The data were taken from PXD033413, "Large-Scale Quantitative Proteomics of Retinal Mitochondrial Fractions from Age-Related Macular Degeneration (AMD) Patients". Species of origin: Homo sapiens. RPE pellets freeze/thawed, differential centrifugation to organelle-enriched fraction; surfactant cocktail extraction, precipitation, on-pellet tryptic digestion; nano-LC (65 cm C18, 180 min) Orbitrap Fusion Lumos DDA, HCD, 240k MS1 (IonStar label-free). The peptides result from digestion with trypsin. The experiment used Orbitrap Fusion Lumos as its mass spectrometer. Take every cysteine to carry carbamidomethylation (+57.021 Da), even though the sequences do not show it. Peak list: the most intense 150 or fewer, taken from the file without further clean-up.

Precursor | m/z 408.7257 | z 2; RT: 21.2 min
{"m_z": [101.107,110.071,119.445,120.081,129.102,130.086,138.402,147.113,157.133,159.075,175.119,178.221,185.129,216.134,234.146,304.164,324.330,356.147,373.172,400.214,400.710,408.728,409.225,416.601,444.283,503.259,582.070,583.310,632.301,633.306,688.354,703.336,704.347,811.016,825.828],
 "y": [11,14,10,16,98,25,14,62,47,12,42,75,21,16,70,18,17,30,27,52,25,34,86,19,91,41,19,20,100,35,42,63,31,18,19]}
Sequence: KEDPISK (very likely, 95%)
Molecular formula: C35H61N9O13
Monoisotopic mass: 815.4389 Da
Share of listed intensity explained: 44%
Backbone bonds with an ion: 4 of 6
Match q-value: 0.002
Protein's organism: Homo sapiens
Termini: one end was not made by the enzyme
Residues the ladder does not order: E2-D3, P4-I5
Peak annotations: a1 = 101.107, y1-H2O = 129.102, y1-NH3 = 130.086, y1 = 147.113, y2-H2O = 216.134, y2 = 234.146, b3-NH3 = 356.147, b3 = 373.172, parent-NH3++ = 400.214, parent++ = 408.728, y4 = 444.283, b5 = 583.310, y6 = 688.354